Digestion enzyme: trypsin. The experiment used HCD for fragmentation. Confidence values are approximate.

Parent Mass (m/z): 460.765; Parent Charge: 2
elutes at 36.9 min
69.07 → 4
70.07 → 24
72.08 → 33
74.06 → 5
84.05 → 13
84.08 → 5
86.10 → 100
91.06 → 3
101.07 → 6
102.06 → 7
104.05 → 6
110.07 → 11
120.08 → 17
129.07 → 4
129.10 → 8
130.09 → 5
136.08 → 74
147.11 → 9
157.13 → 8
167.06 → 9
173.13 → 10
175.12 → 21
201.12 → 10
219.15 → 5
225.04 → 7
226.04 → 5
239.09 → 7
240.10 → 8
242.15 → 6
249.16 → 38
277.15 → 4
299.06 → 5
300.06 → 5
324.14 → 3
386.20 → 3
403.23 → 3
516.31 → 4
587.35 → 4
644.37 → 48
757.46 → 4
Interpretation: YIGAILDR (very high, 99%)
Mods: none
Intensity explained: 58%
Backbone bonds with an ion: 6 of 7
Measured neutral mass: 919.515 Da
Residues whose order the peaks leave open: L6-D7
Fragment ions:
L/I immonium	86.10
internal GA-CO	101.07
internal GA	129.07
Y immonium	136.08
y1	175.12
internal IGA	242.15
a2	249.16
b2	277.15
y3-NH3	386.20
y3	403.23
y4	516.31
y5	587.35
y6	644.37
y7	757.46